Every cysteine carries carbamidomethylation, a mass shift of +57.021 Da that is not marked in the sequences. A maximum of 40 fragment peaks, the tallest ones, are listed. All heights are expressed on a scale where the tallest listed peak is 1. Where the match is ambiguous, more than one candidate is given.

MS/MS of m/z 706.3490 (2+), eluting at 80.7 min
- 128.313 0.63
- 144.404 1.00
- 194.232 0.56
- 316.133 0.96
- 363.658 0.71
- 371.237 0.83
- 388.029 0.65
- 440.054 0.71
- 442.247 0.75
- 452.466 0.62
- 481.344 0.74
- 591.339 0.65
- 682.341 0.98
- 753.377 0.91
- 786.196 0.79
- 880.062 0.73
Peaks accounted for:
316.133  b3
682.341  y6
753.377  y7
Candidate: MPSPFVAPYSSTK
Assignment confidence: 90%
Other possibilities: none
Elemental formula: C65H98N14O19S | Calculated mass: 1410.6853 Da | Precursor error: -1.3 ppm | Share of listed intensity explained: 23% | Bond coverage: 3 of 12 | From protein: Hydroxysteroid (11-beta) dehydrogenase 1-like a (hsd11b1la, A0A2R2UMW1) | Residues: 174-186 | Protein's organism: Sparus aurata | Order taken from the database: M1-S3, P4-V6, P8-K13

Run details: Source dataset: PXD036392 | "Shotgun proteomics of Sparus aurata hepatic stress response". Sample organism: Sparus aurata. Digest: trypsin. Spectrometer: Q Exactive.